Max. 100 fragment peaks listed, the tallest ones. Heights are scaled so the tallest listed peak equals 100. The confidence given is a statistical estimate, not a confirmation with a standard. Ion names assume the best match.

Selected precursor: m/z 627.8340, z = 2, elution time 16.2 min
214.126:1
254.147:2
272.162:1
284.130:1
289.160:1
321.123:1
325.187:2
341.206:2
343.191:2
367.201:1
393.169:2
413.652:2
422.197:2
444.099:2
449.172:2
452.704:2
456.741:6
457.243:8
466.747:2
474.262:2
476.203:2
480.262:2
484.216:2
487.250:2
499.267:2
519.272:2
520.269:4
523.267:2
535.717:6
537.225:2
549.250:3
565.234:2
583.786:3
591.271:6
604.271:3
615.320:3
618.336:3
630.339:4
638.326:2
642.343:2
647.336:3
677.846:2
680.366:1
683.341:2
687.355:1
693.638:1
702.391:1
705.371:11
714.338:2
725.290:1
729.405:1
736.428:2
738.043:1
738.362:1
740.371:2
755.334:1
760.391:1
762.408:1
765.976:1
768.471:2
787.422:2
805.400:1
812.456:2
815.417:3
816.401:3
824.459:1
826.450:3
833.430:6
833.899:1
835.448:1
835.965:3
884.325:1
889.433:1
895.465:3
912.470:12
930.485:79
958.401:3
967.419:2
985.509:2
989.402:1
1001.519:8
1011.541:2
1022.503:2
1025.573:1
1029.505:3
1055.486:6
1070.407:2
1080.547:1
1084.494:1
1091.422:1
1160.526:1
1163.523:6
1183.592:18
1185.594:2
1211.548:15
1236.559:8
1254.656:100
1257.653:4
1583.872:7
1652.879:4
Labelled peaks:
y4 519.27
y5 618.34
y6 705.37
y7 833.43
y8 930.49
y9 1001.52
b3 254.15
b4 325.19
b11 1080.55
y6-H2O 687.36
y7-H2O 815.42
y7-NH3 816.40
y8-H2O 912.47
y8-H2O 2+ 456.74
precursor 1254.66
Ranking:
1. VT(-h2o)AAPQSVC(cam)ALR (85%)
2. another sequence or form (15%)
PTMs: dehydration on T2 and carbamidomethylation on C9
Calculated monoisotopic mass: 1253.6550 Da
Precursor error: -1.3 ppm
Bonds covered: 7 of 11
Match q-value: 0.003
From protein: Alpha-2-macroglobulin (A2M, P01023)
Residues: 587-598
Taxon: Homo sapiens
Precursor neutral mass: 1253.653 Da
Stretches of unproven order: V1-A3, C9-L11

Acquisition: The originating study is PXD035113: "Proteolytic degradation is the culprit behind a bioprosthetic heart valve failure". Sample organism: Homo sapiens. The study asks which factors drive structural valve deterioration of bioprosthetic heart valves fixed with ethylene glycol diglycidyl ether (EGDE) instead of glutaraldehyde. Proteomes of EGDE-treated bioprosthetic valves explanted because of structural valve deterioration were compared with native aortic valves excised for calcific aortic valve disease. Protease for the digest: trypsin. The mass spectrometer used for acquisition was maXis.